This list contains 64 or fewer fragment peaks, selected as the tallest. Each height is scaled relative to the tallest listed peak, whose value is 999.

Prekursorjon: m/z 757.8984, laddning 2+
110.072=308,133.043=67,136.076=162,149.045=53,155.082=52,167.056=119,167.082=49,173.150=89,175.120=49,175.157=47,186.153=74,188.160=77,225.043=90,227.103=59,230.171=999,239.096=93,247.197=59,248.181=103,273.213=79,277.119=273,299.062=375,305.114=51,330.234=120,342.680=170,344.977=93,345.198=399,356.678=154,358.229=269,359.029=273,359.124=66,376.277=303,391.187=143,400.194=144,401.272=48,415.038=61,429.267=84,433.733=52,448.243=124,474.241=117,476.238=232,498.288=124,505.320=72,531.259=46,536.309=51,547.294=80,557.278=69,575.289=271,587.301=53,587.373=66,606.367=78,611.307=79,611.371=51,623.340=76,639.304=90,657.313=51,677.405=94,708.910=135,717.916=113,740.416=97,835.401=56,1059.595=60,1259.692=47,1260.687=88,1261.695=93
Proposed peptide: [TMT6plex]-QAS[Phospho]LEATEK[TMT6plex] 0.99
Modifications: a TMT 6/10/11-plex tag on the N-terminus, phosphorylation on S3 and a TMT 6/10/11-plex tag on K9
Molecular formula: C56[13C]8H110N13[15N]2O24P
Calculated mass: 1513.7795 Da
Precursor error: +1.8 ppm
Bonds covered: 6 of 8
Residues the ladder does not order: S3-E5
Labelled peaks: 230.171 (whole tag), 330.234 (a1), 358.229 (b1), 376.277 (y1), 401.272 (a2), 429.267 (b2), 498.288 (b3-H3PO4), 505.320 (y2), 606.367 (y3), 611.371 (b4-H3PO4), 677.405 (y4), 708.910 (prec-H3PO4++), 740.416 (b5-H3PO4), 1059.595 (y8-H3PO4)

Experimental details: Origin (species): Mus musculus. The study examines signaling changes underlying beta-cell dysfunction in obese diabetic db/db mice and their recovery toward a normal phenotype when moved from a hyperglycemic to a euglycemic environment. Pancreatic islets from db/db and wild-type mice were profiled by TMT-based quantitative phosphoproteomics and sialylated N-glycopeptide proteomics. The sample: strain: C57BL/6J; material: pancreatic islets.